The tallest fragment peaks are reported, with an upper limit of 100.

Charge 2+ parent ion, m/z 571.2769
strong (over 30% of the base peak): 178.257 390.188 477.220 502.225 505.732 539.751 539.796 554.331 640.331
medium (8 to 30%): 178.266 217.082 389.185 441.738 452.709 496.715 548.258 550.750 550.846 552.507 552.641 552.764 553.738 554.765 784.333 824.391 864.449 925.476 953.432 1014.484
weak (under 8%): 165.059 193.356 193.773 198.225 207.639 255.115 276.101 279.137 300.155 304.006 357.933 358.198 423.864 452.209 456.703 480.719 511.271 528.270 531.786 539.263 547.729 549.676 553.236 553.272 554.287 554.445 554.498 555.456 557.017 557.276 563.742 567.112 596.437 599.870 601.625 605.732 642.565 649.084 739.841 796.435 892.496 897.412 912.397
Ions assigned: y_6 at 640.33, y_7 +R at 796.44, y_8 +E at 925.48, b_2 +SE at 217.08, b_4 +ER at 502.23, b_7 +PPQ at 824.39, b_8 +E at 953.43, b_8++ at 477.22, b_9++ +G at 505.73, y_3-H2O at 300.16
Leading candidate: SEERPPQEGL
Conf.: 0.99
Calculated mass: 1140.5411 Da; Cleavages seen: 6 of 9; Protein's organism: Homo sapiens

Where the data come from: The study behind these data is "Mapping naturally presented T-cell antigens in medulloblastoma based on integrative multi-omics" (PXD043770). The biological material was derived from Homo sapiens. Tissue lysed in CHAPS buffer; HLA-I (W6/32) and HLA-II (Tü39/L243) immunoaffinity purification, TFA elution, ultrafiltration; some ZipTip C18 desalted, others direct injection; label-free DDA on Orbitrap Fusion Lumos. Which protease was used? None; the peptides were measured undigested. The peptide ions were fragmented by CID; the mass spectrometer was Orbitrap Fusion Lumos.